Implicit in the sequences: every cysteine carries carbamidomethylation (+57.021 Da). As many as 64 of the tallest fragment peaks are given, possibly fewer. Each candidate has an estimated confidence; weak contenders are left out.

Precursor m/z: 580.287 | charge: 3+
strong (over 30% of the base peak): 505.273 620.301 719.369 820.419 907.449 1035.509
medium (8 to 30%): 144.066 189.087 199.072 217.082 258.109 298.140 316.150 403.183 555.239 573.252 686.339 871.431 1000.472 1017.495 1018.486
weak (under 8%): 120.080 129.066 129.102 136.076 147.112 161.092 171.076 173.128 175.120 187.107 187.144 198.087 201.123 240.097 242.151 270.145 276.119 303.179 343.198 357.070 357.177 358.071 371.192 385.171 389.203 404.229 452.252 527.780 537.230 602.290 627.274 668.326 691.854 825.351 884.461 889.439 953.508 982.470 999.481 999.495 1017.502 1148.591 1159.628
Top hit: DTVSSTIQSTVDTTQR [0.99]
Formula: C69H119N21O31 | Share of listed intensity explained: 76% | Cleavages seen: 13 of 15 | Order not fixed by the main ion series: D1-T2, S5-T6
Marked peaks:
620.30 → y5+
907.45 → y8+
719.37 → y6+
1035.51 → y9+
505.27 → y4+
820.42 → y7+
298.14 → b3-H2O+
189.09 → a2+
217.08 → b2+
1018.49 → y9-NH3+
258.11 → int. SST-H2O
1017.50 → y9-H2O+
199.07 → b2-H2O+
573.25 → b6-H2O+
686.34 → b7-H2O+
403.18 → b4+
316.15 → b3+
404.23 → y3+
889.44 → y8-H2O+
175.12 → y1+
242.15 → int. IQ
385.17 → b4-H2O+
1148.59 → y10+
276.12 → int. SST
602.29 → y5-H2O+
173.13 → int. TV-CO
389.20 → int. SSTI
187.11 → int. VS
303.18 → y2+
343.20 → int. TIQ
201.12 → int. TV

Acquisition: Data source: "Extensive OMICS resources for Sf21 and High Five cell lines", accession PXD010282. Species listed for the study: Spodoptera frugiperda and Trichoplusia ni. Experimental condition: strain: High Five; material: cells; extract: tryptic peptides, high pH reversed-phase prefractionated; method: MaxQuant Andromeda peak list, HCD FTMS. The protease here was trypsin. Note that fragments of known charge are reported as if singly charged.